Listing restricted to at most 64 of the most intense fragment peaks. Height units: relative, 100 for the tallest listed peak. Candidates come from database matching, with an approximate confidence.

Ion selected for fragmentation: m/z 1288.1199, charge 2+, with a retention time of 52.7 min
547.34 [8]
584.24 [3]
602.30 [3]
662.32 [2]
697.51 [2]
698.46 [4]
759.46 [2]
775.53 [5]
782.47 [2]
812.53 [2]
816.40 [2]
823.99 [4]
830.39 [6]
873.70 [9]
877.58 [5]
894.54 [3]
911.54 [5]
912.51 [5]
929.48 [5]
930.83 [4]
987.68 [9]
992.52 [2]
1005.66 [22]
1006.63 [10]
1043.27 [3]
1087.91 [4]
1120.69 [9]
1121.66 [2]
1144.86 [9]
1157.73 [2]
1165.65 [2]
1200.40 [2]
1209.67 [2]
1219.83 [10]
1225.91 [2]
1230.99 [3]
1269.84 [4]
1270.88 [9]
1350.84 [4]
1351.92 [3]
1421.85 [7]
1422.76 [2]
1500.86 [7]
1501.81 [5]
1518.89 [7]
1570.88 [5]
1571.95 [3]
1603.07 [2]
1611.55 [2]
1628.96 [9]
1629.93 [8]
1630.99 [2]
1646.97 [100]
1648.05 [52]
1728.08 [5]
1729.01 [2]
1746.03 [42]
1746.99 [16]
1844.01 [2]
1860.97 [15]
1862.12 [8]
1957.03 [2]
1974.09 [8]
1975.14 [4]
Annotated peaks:
y4+ 547.34
y6+ +LD 775.53
y8+ +TE 1005.66
y9+ +D 1120.69
y10+ +V 1219.83
y11+ +M 1350.84
y12+ +A 1421.85
y14+ +PQ 1646.97
y14++ 823.99
y15+ +V 1746.03
y15++ 873.70
y16+ +D 1860.97
y17+ +I 1974.09
y19++ +AE 1087.91
y20++ +N 1144.86
b6+ 602.30
b8+ +ID 830.39
b9+ +V 929.48
b15+ 1570.88
y14-H2O+ 1628.96
y15-H2O+ 1728.08
y16-NH3+ 1844.01
y17-NH3+ 1957.03
b6-H2O+ 584.24
b7-H2O+ 697.51
b7-NH3+ 698.46
b8-H2O+ 812.53
b9-H2O+ 911.54
b9-NH3+ 912.51
y8-H2O+ or y17++ 987.68
y8+ iso1 1006.63
y9+ iso1 1121.66
y11+ iso1 1351.92
y12+ iso1 1422.76
b15+ iso1 1571.95
y14+ iso1 1648.05
y15+ iso1 1746.99
y16+ iso1 1862.12
y17+ iso1 1975.14
Peptide: ASENAEIDVPQAMVDTELDRMLK, probability 0.99
Modified residues: none | Chemical formula: C107H179N29O40S2 | Protein: Trigger factor (tig, P80698) | Neutral mass: 2574.225 Da

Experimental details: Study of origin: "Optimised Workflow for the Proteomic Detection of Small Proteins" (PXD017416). The material is from Bacillus subtilis subsp. subtilis str. 168. Recorded for this sample: strain: 168 trp+; material: cells (intracellular proteins); extract: Lys-C digest; method: LTQ Orbitrap Elite, CID. For these spectra the fragmentation method was CID. Fragment m/z values are accurate only to about 0.5.